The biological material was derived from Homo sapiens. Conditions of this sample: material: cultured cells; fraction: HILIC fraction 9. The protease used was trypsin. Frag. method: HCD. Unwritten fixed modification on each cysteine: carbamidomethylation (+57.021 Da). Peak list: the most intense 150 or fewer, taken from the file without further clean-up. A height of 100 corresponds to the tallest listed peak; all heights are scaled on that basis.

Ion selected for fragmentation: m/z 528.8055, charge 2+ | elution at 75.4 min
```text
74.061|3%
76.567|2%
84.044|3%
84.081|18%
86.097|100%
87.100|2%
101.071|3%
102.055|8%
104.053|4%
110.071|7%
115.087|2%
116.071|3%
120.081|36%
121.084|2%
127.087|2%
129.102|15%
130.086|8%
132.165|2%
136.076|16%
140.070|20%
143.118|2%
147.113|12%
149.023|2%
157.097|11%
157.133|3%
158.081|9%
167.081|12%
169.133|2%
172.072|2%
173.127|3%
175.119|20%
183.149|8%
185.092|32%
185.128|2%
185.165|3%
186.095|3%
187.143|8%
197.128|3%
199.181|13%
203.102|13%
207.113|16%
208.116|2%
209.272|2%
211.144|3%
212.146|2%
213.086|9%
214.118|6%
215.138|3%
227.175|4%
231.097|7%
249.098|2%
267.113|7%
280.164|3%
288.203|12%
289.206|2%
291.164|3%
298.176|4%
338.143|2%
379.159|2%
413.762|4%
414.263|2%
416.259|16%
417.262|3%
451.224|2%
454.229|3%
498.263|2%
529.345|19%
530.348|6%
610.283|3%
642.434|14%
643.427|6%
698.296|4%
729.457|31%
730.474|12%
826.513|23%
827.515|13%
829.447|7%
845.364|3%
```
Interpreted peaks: 175.12 y1 +R | 288.20 y2 +L | 416.26 y3 +Q | 642.43 y5 +LL | 729.46 y6 +S | 826.51 y7 +P | 413.76 y7++ | 231.10 b2 +ET | 213.09 b2-H2O | 102.06 a1 | 203.10 a2 | 157.10 internal PS-CO | 167.08 internal PS-H2O | 185.09 internal PS | 199.18 internal LL-CO | 227.18 internal LL | 280.16 internal PSL-H2O | 298.18 internal PSL | 74.06 imm. T | 84.04 imm. E-H2O | 86.10 imm. L/I | 101.07 imm. Q | 87.10 imm. L/I isotope | 186.10 internal PS isotope | 289.21 y2 isotope | 414.26 y7++ isotope | 417.26 y3 isotope | 827.52 y7 isotope
Call: ETPSLLQLR (prob. 99%)
Modifications: none | Residues the ladder does not order: E1-T2